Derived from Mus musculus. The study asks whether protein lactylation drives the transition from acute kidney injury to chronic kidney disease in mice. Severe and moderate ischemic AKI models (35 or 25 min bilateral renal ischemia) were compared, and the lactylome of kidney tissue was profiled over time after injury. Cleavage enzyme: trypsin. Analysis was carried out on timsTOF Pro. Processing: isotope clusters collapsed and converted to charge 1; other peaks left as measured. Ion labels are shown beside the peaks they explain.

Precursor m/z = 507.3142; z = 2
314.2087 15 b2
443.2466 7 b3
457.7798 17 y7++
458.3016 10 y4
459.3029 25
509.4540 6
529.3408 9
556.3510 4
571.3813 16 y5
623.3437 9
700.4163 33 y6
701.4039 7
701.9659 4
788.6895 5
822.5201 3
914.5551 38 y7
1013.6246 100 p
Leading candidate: VK(hib)ELPTLK
Match confidence: 90%
Mods: hydroxyisobutyrylation on K2
Theoretical neutral mass: 1012.6168 Da
Precursor mass error: -3.0 ppm
Matched intensity: 76%
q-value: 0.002
From protein: Phosphatidylinositol 5-phosphate 4-kinase type-2 gamma (Pip4k2c, Q91XU3)
Protein positions: 234-241
Species: Mus musculus
Order not fixed by the main ion series: P5-K8